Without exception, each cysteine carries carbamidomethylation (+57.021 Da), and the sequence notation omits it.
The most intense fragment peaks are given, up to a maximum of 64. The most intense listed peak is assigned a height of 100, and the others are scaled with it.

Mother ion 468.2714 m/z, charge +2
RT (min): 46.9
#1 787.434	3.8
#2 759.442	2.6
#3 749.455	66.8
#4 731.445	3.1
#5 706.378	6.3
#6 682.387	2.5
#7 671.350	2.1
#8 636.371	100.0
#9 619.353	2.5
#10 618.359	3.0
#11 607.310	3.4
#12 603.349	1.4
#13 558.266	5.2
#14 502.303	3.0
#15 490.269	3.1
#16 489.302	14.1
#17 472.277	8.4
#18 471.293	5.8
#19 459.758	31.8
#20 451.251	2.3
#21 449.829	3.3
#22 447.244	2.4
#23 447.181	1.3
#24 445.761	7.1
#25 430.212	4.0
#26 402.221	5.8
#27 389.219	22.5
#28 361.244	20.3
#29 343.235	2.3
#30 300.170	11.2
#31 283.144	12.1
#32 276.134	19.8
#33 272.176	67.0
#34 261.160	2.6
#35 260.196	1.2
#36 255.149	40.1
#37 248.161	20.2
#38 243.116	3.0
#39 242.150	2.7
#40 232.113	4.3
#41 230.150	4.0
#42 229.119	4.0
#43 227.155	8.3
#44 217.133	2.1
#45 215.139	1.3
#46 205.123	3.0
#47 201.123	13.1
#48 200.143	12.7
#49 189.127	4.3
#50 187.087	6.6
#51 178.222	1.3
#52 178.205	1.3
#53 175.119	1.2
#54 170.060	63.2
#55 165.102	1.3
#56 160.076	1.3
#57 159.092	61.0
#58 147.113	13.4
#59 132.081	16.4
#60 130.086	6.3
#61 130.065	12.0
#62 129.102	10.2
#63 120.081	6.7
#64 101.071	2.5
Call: WLFQLTK, high, 99%
Formula: C47H70N10O10
Monoisotopic mass: 934.5276 Da
Explained intensity: 67%
Bonds covered: 6 of 6
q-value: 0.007
Neutral mass: 934.528 Da
Ion assignments:
#1 787.434	3.8 <n/a>
#2 759.442	2.6 <n/a>
#3 749.455	66.8 <y6>
#4 731.445	3.1 <y6-H2O>
#5 706.378	6.3 <n/a>
#6 682.387	2.5 <n/a>
#7 671.350	2.1 <b5-NH3>
#8 636.371	100.0 <y5>
#9 619.353	2.5 <n/a>
#10 618.359	3.0 <y5-H2O>
#11 607.310	3.4 <n/a>
#12 603.349	1.4 <n/a>
#13 558.266	5.2 <b4-NH3>
#14 502.303	3.0 <LFQL internal>
#15 490.269	3.1 <FQLT internal>
#16 489.302	14.1 <y4>
#17 472.277	8.4 <y4-NH3>
#18 471.293	5.8 <y4-H2O>
#19 459.758	31.8 <p-NH3++>
#20 451.251	2.3 <n/a>
#21 449.829	3.3 <n/a>
#22 447.244	2.4 <b3>
#23 447.181	1.3 <n/a>
#24 445.761	7.1 <n/a>
#25 430.212	4.0 <n/a>
#26 402.221	5.8 <n/a>
#27 389.219	22.5 <LFQ internal>
#28 361.244	20.3 <y3>
#29 343.235	2.3 <y3-H2O>
#30 300.170	11.2 <b2>
#31 283.144	12.1 <n/a>
#32 276.134	19.8 <FQ internal>
#33 272.176	67.0 <a2>
#34 261.160	2.6 <LF internal>
#35 260.196	1.2 <n/a>
#36 255.149	40.1 <n/a>
#37 248.161	20.2 <y2>
#38 243.116	3.0 <n/a>
#39 242.150	2.7 <QL internal>
#40 232.113	4.3 <n/a>
#41 230.150	4.0 <y2-H2O>
#42 229.119	4.0 <n/a>
#43 227.155	8.3 <n/a>
#44 217.133	2.1 <n/a>
#45 215.139	1.3 <LT internal>
#46 205.123	3.0 <n/a>
#47 201.123	13.1 <n/a>
#48 200.143	12.7 <n/a>
#49 189.127	4.3 <n/a>
#50 187.087	6.6 <n/a>
#51 178.222	1.3 <n/a>
#52 178.205	1.3 <n/a>
#53 175.119	1.2 <n/a>
#54 170.060	63.2 <n/a>
#55 165.102	1.3 <n/a>
#56 160.076	1.3 <n/a>
#57 159.092	61.0 <imm W>
#58 147.113	13.4 <y1>
#59 132.081	16.4 <n/a>
#60 130.086	6.3 <y1-NH3>
#61 130.065	12.0 <n/a>
#62 129.102	10.2 <y1-H2O>
#63 120.081	6.7 <imm F>
#64 101.071	2.5 <imm Q>

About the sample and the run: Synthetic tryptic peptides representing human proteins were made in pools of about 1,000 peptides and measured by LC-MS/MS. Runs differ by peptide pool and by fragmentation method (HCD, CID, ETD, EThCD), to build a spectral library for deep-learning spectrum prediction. Conditions of this sample: run type: standard; material: synthetic tryptic peptide pool. Tandem mass spectra were obtained on Orbitrap Fusion ETD by means of HCD fragmentation. Source: synthetic peptides.